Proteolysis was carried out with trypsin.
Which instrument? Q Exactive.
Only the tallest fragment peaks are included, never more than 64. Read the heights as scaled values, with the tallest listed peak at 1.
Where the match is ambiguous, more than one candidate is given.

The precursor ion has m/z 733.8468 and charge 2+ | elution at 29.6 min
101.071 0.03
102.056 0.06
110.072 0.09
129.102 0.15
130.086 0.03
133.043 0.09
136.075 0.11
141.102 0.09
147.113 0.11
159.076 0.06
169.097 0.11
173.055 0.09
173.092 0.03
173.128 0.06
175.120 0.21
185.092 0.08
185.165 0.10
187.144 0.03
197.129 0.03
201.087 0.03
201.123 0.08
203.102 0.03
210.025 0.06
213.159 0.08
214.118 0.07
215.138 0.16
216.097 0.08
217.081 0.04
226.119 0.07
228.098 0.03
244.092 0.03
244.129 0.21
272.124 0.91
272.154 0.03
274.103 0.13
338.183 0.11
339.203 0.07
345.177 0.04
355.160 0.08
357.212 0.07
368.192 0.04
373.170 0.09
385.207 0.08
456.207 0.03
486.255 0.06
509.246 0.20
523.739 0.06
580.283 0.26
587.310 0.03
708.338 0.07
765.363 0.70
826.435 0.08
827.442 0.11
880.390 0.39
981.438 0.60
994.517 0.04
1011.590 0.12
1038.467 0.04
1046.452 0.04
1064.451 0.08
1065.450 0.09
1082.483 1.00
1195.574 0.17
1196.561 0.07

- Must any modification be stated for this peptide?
  No.

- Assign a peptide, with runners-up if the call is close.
  1. GDVITTDGQAGNYR	confident

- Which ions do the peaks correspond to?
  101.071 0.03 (imm. Q)
102.056 0.06 (none)
110.072 0.09 (none)
129.102 0.15 (none)
130.086 0.03 (none)
133.043 0.09 (none)
136.075 0.11 (imm. Y)
141.102 0.09 (none)
147.113 0.11 (none)
159.076 0.06 (none)
169.097 0.11 (none)
173.055 0.09 (b2)
173.092 0.03 (none)
173.128 0.06 (none)
175.120 0.21 (y1)
185.092 0.08 (int(TT-H2O))
185.165 0.10 (int(VI-CO))
187.144 0.03 (int(IT-CO))
197.129 0.03 (int(IT-H2O))
201.087 0.03 (none)
201.123 0.08 (none)
203.102 0.03 (int(TT))
210.025 0.06 (none)
213.159 0.08 (int(VI))
214.118 0.07 (none)
215.138 0.16 (int(IT))
216.097 0.08 (none)
217.081 0.04 (int(TD))
226.119 0.07 (none)
228.098 0.03 (none)
244.092 0.03 (none)
244.129 0.21 (a3)
272.124 0.91 (b3)
272.154 0.03 (none)
274.103 0.13 (int(TDG))
338.183 0.11 (y2)
339.203 0.07 (none)
345.177 0.04 (none)
355.160 0.08 (none)
357.212 0.07 (a4)
368.192 0.04 (none)
373.170 0.09 (none)
385.207 0.08 (b4)
456.207 0.03 (none)
486.255 0.06 (b5)
509.246 0.20 (y4)
523.739 0.06 (none)
580.283 0.26 (y5)
587.310 0.03 (none)
708.338 0.07 (y6)
765.363 0.70 (y7)
826.435 0.08 (none)
827.442 0.11 (none)
880.390 0.39 (y8)
981.438 0.60 (y9)
994.517 0.04 (none)
1011.590 0.12 (none)
1038.467 0.04 (none)
1046.452 0.04 (none)
1064.451 0.08 (none)
1065.450 0.09 (y10-NH3)
1082.483 1.00 (y10)
1195.574 0.17 (y11)
1196.561 0.07 (none)

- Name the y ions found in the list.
  y1, y2, y4, y5, y6, y7, y8, y9, y10 and y11.

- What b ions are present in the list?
  b2, b3, b4 and b5.

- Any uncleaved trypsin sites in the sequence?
  None were missed.

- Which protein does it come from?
  Vesicle-fusing ATPase (PANT1444_LOCUS16954, A0A7S0F3T3), residues 62 to 75.